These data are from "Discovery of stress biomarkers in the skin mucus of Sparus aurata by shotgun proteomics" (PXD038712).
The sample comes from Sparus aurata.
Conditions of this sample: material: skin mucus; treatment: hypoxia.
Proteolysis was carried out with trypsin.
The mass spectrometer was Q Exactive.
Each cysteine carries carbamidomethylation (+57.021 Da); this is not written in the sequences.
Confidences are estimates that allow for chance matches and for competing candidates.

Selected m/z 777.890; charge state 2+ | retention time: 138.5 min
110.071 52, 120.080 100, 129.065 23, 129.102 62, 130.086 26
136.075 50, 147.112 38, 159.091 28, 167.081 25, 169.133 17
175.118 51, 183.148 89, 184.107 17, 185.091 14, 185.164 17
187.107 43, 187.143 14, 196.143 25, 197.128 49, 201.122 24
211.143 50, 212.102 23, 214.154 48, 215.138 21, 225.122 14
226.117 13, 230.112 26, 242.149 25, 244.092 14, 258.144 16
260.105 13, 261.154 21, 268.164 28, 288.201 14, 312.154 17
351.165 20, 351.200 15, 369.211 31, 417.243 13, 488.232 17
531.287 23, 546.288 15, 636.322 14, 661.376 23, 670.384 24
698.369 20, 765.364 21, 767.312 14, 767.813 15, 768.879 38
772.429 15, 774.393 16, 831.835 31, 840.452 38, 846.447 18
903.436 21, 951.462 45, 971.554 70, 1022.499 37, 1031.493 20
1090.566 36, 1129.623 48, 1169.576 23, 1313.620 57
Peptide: QIGSFASVEQFWR
Est. probability: 99%
Lower-ranked matches: none in contention
Bond coverage: 7 of 12
Species: Sparus aurata
Residues whose order the peaks leave open: Q1-I2, G3-S4, S7-V8, Q10-W12
Fragment assignments:
- y1, 175.118
- y4, 636.322
- y5, 765.364
- y7, 951.462
- y8, 1022.499
- y9, 1169.576
- y11, 1313.620
- b2, 242.149
- b2-NH3, 225.122
- a2, 214.154
- precursor-H2O 2+, 768.879
- int. IGS, 258.144
- imm. F, 120.080
- imm. W, 159.091